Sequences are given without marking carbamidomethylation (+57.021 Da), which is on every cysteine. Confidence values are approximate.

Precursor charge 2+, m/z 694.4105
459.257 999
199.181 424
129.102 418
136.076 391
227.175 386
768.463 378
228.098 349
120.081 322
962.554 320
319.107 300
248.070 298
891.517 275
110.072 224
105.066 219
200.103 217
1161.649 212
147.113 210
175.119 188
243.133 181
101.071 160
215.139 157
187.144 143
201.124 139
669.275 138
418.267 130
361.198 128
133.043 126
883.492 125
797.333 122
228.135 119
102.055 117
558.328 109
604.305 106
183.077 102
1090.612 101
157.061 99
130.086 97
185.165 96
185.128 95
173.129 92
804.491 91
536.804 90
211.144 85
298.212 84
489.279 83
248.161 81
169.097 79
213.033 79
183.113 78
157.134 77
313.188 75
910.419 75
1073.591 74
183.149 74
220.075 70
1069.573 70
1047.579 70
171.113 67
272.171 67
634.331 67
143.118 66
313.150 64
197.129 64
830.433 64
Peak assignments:
- 147.11: y1 +K
- 418.27: y4 +TGI
- 804.49: y8
- 891.52: y9 +S
- 962.55: y10 +A
- 1090.61: y11 +Q
- 1161.65: y12 +A
- 227.18: b2 +IL
- 298.21: b3 +A
- 129.10: y1-H2O
- 130.09: y1-NH3
- 1073.59: y11-NH3
- 536.80: y11-H2O++
- 199.18: a2
- 313.19: LAQ internal
- 101.07: immonium Q
Peptide call: ILAQASSSLVTGIK
Assignment confidence: 99%
Calculated monoisotopic mass: 1386.8082 Da
Error: -1.3 ppm
Share of listed intensity explained: 30%
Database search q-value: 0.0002
Residues the ladder does not order: S7-V10, T11-I13

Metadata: This sample is of Pocillopora acuta origin. Sample conditions: material: whole larvae (pool of 10); time: planula larva. The proteins had been digested by trypsin. The mass spectrometer used was Q Exactive HF, with HCD as the fragmentation method.